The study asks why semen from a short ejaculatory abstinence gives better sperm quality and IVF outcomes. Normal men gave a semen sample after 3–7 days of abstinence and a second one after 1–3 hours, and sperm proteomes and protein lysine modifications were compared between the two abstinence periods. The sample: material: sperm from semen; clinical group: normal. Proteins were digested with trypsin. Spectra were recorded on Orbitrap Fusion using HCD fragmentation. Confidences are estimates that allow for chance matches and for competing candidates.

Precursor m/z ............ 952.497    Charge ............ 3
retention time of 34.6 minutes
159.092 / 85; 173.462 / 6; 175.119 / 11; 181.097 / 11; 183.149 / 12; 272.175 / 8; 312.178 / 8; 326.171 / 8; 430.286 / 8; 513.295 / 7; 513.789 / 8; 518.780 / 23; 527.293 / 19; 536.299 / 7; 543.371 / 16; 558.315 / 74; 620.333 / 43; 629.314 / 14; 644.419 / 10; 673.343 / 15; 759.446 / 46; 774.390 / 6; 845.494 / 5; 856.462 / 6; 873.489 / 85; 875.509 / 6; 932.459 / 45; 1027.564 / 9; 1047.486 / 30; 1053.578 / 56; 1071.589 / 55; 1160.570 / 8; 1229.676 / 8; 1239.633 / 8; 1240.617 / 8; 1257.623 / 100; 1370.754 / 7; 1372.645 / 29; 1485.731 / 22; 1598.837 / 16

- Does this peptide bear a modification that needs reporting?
  Yes. What should be reported: a TMT 6/10/11-plex tag on the N-terminus and deamidation on N19.

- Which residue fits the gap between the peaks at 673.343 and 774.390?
  Subtraction gives 101.047, which matches the residue mass of threonine (T) (101.048).

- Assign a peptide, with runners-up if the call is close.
  1) (+229.16)-SILTDNPTWIIDPIDGTTN(+0.98)FVHR 0.99

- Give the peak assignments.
  175.12: y1 +R, 312.18: y2 +H, 558.32: y4 +FV, 673.34: y5 +N(+0.98), 774.39: y6 +T, 932.46: y8 +GT, 1047.49: y9 +D, 1160.57: y10 +I, 1257.62: y11 +P, 629.31: y11^2, 1372.65: y12 +D, 1485.73: y13 +I, 430.29: b2 +(+229.16)-SI, 543.37: b3 +L, 644.42: b4 +T, 759.45: b5 +D, 873.49: b6 +N, 1071.59: b8 +PT, 1370.75: b10 +WI, 856.46: b6-NH3, 1053.58: b8-H2O, 845.49: a6, 326.17: int IDP, 159.09: Imm-W

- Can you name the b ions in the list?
  b2, b3, b4, b5, b6, b8 and b10.

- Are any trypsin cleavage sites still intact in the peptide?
  None present.

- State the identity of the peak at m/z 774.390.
  What appears at m/z 774.390 is y6, namely the last 6 residues (TNFVHR), charge 1+.

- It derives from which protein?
  Inositol monophosphatase 1 (IMPA1, P29218), residues 79 to 101.